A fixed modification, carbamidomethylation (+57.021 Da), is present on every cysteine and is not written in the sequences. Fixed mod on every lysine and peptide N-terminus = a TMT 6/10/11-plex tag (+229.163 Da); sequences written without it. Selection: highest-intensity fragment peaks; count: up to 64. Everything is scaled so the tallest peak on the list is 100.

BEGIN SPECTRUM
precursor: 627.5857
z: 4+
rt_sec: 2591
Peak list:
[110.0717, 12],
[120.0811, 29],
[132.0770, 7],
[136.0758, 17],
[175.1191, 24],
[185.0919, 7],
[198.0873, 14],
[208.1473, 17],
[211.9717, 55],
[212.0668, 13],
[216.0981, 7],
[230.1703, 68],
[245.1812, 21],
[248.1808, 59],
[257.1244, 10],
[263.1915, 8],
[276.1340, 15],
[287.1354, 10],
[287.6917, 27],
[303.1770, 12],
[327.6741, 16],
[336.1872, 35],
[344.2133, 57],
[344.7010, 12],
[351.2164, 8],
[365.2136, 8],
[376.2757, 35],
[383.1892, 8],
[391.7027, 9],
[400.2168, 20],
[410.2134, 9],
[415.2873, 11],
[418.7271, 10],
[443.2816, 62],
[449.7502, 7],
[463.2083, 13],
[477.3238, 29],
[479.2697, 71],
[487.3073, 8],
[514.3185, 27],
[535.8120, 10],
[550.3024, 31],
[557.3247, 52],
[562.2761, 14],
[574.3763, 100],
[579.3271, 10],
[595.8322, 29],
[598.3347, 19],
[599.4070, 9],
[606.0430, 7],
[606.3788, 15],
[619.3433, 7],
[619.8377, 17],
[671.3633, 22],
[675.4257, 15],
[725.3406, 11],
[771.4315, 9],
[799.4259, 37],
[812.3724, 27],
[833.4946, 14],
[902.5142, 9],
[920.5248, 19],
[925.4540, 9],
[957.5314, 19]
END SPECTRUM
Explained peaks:
ion	m/z
y1 +K	376.2757
y2 +T	477.3238
y3 +P	574.3763
y3^2+	287.6917
y4 +T	675.4257
y6 +GT	833.4946
y7 +S	920.5248
b2 +GG	344.2133
b3 +V	443.2816
b4 +N	557.3247
b5 +N	671.3633
b6 +Q	799.4259
y7-H2O	902.5142
a3	415.2873
a6	771.4315
int GSA-H2O	198.0873
int GSA	216.0981
int GSAA	287.1354
imm F	120.0811
cleaved tag	230.1703
Best match: GGVNNQVGSAAFQQSGTTPTK
Assignment confidence: 0.99
PTMs: only the fixed ones | Theoretical neutral mass: 2506.3182 Da | Precursor mass error: -1.8 ppm | Species: Synechococcus sp. | Measured neutral mass: 2506.314 Da | Residues the ladder does not order: G1-G2, V7-Q14, G16-T17

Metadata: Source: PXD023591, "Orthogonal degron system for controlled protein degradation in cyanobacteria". This one is from Synechococcus elongatus PCC 7942 = FACHB-805. The sample: strain: PCC 7942; method: TMT labelling, nanoLC-MS/MS Q Exactive HF-X, HCD DDA; mixed conditions: uninduced, 2 h induced, 4 h induced degron system (3 replicates each). Enzyme used for proteolysis: trypsin.